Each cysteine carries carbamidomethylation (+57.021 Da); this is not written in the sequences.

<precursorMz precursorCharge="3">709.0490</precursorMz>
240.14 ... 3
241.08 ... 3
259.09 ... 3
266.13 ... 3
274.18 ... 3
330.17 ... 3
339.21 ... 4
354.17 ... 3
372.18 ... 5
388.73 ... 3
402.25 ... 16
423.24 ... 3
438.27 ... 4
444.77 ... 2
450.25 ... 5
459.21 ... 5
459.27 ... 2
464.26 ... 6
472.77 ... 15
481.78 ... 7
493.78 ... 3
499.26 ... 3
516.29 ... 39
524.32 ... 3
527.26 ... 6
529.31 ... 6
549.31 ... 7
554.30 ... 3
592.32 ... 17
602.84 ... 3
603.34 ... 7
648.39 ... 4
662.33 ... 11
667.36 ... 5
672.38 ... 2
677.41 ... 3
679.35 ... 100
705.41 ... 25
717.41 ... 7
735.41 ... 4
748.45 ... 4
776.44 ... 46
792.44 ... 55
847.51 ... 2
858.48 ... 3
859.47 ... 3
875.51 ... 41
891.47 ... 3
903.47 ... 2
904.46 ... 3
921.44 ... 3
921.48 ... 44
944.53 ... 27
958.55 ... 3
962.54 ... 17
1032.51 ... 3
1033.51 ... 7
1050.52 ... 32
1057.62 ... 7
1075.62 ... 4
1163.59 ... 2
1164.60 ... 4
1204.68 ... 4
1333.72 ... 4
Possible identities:
* NLVHQLAVSLEELYNGAVR: 99%
Elemental formula: C94H153N27O29 | Calculated monoisotopic mass: 2124.1328 Da | Precursor error: -3.6 ppm | Cleavages seen: 13 of 18 | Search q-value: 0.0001 | Precursor neutral mass: 2124.125 Da
Identified fragments: y(6) at 679.35; y(7) at 792.44; b(7) at 776.44; y(8) at 921.48; b(8) at 875.51; y(5) at 516.29; y(9) at 1050.52; b(9)-H2O at 944.53; b(6) at 705.41; b(5) at 592.32; b(9) at 962.54; y(4) at 402.25; b(9)-H2O++ at 472.77; y(6)-NH3 at 662.33; b(10)-H2O at 1057.62; y(9)-NH3 at 1033.51; b(9)++ at 481.78; b(10)-H2O++ at 529.31; b(4) at 464.26; internal-LEE at 372.18; b(12)++ at 667.36; internal-SLEE at 459.21; internal-HQLA at 450.25; b(10) at 1075.62; b(12) at 1333.72; b(8)++ at 438.27; a(7) at 748.45; b(11) at 1204.68; internal-EE-H2O at 241.08; internal-HQ at 266.13; b(8)-NH3 at 858.48; y(9)-H2O at 1032.51; a(6) at 677.41; internal-LEE-H2O at 354.17; y(2) at 274.18; y(8)-NH3 at 904.46; internal-EE at 259.09; internal-SLE at 330.17; y(16)-NH3++ at 891.47; y(5)-NH3 at 499.26; b(7)++ at 388.73; b(11)++ at 602.84; y(8)-H2O at 903.47; a(8) at 847.51

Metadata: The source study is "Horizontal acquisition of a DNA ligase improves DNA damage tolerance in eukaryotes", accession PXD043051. Material from Adineta vaga was analysed. Conditions of this sample: material: whole animal soluble protein extract. Proteolysis: trypsin. Mass spectrometer used: timsTOF Pro.